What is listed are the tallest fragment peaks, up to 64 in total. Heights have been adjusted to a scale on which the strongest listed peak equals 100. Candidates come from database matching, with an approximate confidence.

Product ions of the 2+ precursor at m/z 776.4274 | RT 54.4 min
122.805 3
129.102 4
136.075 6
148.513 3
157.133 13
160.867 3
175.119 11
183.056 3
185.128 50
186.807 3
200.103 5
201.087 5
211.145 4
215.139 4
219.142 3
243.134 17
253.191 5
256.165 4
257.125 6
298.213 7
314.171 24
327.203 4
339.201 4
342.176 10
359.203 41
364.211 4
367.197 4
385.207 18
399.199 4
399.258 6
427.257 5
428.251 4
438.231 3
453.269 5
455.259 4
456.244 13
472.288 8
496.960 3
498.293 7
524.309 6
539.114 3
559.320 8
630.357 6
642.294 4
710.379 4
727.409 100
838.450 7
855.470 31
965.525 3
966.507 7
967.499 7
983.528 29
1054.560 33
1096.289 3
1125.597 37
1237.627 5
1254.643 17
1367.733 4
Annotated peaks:
m/z 175.119: y1+ +R
m/z 359.203: y3+ +PS
m/z 472.288: y4+ +L
m/z 559.320: y5+ +S
m/z 630.357: y6+ +A
m/z 727.409: y7+ +P
m/z 364.211: y7++
m/z 855.470: y8+ +Q
m/z 983.528: y9+ +Q
m/z 1054.560: y10+ +A
m/z 1125.597: y11+ +A
m/z 1254.643: y12+ +E
m/z 1367.733: y13+ +L
m/z 185.128: b2+ +LA
m/z 298.213: b3+ +L
m/z 427.257: b4+ +E
m/z 498.293: b5+ +A
m/z 342.176: y3-NH3+
m/z 455.259: y4-NH3+
m/z 710.379: y7-NH3+
m/z 838.450: y8-NH3+
m/z 965.525: y9-H2O+
m/z 966.507: y9-NH3+
m/z 1237.627: y12-NH3+
m/z 157.133: a2+
m/z 399.258: a4+
m/z 200.103: int. AQ
m/z 201.087: int. EA
m/z 211.145: int. LP
m/z 215.139: int. LE-CO
m/z 243.134: int. LE
m/z 257.125: int. QQ
m/z 314.171: int. ALE
m/z 385.207: int. ALEA
m/z 399.199: int. AAQQ
Shortlist:
#1 LALEAAQQPASLPSR (99%)
Mods: none
Theoretical neutral mass: 1550.8417 Da
Mass error: -0.9 ppm
Bonds covered: 12 of 14
Order not shown by the fragments: L1-A2, P13-S14

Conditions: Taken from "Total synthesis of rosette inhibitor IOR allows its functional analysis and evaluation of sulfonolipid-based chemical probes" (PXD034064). The sample was digested using trypsin.